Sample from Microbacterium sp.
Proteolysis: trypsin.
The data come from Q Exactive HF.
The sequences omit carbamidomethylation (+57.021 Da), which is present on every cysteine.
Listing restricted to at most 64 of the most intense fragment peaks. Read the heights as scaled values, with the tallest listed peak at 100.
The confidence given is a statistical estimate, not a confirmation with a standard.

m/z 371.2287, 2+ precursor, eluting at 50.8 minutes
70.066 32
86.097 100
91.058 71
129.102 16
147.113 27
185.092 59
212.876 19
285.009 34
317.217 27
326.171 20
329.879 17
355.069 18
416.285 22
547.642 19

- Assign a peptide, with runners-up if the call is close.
  DPLVGLK
P(correct): 0.95

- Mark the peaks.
  86.097 → immonium L/I
185.092 → a2
70.066 → immonium P
317.217 → y3
147.113 → y1
416.285 → y4
326.171 → b3
129.102 → y1-H2O

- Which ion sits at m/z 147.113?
  The peak at m/z 147.113 is assigned to y1, which represents the last residue (K), charge 1+.

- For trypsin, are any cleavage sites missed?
  None.